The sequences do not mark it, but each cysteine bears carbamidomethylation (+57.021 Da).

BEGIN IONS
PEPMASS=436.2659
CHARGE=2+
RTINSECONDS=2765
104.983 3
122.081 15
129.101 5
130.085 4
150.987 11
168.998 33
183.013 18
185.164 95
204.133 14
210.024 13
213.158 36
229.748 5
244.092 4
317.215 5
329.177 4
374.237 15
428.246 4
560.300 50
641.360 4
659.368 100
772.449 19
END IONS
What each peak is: y2 +GK 204.133, y3 +L 317.215, y4 +G 374.237, y6 +GE 560.300, y7 +V 659.368, y8 +L 772.449, b2 +VL 213.158, y1-H2O 129.101, y1-NH3 130.085, y7-H2O 641.360, a2 185.164, int(GEG) 244.092
Likeliest peptide: VLVGEGLGK - 0.99
Mods: none
Chemical formula: C39H70N10O12
Calculated monoisotopic mass: 870.5175 Da
Precursor error: -0.3 ppm
Intensity explained: 77%
Bonds covered: 6 of 8
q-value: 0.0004
Order not fixed by the main ion series: G4-E5, G8-K9

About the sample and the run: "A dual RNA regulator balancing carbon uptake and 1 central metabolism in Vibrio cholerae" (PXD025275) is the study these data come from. Origin (species): Vibrio cholerae O1 biovar El Tor str. N16961. The sample: material: cell lysate immunoprecipitate; genotype: wild type with empty vector control; treatment: anti-FLAG pull-down; medium: LB; time: mid-log phase. Cleavage enzyme: trypsin. Spectra were recorded on Q Exactive Plus using HCD fragmentation.